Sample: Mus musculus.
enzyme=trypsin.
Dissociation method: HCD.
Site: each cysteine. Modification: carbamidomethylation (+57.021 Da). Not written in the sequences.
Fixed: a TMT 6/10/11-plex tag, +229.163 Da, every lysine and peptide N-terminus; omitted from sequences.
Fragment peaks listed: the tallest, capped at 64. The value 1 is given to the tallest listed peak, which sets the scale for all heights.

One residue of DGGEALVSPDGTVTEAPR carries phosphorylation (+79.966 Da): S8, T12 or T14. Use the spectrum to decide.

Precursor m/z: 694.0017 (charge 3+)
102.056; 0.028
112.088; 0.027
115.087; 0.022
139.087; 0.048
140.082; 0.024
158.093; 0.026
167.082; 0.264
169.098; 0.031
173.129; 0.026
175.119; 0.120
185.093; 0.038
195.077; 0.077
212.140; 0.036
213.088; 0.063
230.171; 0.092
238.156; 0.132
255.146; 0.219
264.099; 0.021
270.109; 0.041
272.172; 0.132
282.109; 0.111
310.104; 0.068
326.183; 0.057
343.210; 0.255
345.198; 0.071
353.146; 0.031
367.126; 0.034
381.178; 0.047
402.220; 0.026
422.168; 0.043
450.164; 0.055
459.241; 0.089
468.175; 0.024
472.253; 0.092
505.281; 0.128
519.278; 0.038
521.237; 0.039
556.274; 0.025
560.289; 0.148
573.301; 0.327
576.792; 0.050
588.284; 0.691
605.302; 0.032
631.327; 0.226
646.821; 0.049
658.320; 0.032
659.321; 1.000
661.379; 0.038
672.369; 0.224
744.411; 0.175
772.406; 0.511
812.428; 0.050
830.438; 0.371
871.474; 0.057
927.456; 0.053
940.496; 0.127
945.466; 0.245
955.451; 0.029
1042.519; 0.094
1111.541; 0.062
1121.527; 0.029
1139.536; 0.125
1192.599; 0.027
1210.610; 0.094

The modified site is S8, giving DGGEALVS[Phospho]PDGTVTEAPR. Modification at S8 explains y8 at 830.438, y9 at 945.466 and y10 at 1042.519; modification at T12 does not. Modification at S8 explains y5 at 573.301, y8 at 830.438 and y9 at 945.466; modification at T14 does not.

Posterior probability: 0.99
Peak labels: 102.056 is immonium E, 112.088 is immonium R-NH3, 158.093 is y1-NH3, 169.098 is AP internal, 175.119 is y1, 185.093 is PD-CO internal, 213.088 is PD internal, 230.171 is tag ion, 255.146 is y2-NH3, 270.109 is PDG internal, 272.172 is y2, 326.183 is y3-NH3, 343.210 is y3, 345.198 is b1, 402.220 is b2, 459.241 is b3, 472.253 is y4, 556.274 is y5-NH3, 560.289 is a4, 573.301 is y5, 588.284 is b4, 631.327 is a5, 659.321 is b5, 672.369 is y6, 744.411 is a6, 772.406 is b6, 812.428 is y8-H2O, 830.438 is y8, 871.474 is b7, 927.456 is y9-H2O, 940.496 is b8-H3PO4, 945.466 is y9, 1042.519 is y10, 1111.541 is y11-H3PO4, 1210.610 is y12-H3PO4